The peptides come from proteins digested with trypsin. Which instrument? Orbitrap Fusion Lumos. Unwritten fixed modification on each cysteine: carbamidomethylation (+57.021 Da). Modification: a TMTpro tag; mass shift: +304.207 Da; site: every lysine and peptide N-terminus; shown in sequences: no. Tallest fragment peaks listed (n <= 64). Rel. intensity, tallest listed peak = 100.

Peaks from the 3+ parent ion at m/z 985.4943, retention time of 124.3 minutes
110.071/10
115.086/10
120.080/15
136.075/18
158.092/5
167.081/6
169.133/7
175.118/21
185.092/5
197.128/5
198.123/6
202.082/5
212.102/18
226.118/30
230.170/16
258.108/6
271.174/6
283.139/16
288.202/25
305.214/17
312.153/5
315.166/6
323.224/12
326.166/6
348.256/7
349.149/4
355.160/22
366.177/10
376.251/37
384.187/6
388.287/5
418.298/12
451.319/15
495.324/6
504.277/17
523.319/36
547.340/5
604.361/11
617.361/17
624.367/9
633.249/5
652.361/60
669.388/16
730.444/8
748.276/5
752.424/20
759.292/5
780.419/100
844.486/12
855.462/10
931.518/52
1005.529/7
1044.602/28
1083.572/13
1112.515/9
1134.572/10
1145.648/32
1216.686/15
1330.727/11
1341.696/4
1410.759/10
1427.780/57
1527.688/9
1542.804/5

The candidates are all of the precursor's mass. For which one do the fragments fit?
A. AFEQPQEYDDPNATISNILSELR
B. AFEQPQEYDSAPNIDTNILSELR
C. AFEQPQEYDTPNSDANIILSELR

Option A. b and y ions matched in the spectrum: 20 for A, 13 for B and 12 for C.

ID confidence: high
Annotation: 780.42 is b4; 652.36 is b3; 1427.78 is y13; 931.52 is y8; 376.25 is b1; 523.32 is b2; 1145.65 is y10; 226.12 is int. QP; 1044.60 is y9; 288.20 is y2; 355.16 is int. EQP; 175.12 is y1; 752.42 is a4; 212.10 is int. PN; 136.08 is imm. Y; 504.28 is y4; 617.36 is y5; 305.21 is cleaved tag; 283.14 is int. PNA; 1216.69 is y11; 120.08 is imm. F; 844.49 is y7; 1330.73 is y12; 1410.76 is y13-NH3; 1134.57 is b7; 624.37 is a3; 1527.69 is b10; 730.44 is y6; 348.26 is a1; 1005.53 is b6; 315.17 is int. ISN; 384.19 is int. PNAT; 271.17 is y2-NH3; 258.11 is int. EQ; 495.32 is a2; 198.12 is int. QP-CO; 633.25 is int. PQEYD; 748.28 is int. PQEYDD; 1542.80 is y14; 202.08 is int. SN; 158.09 is y1-NH3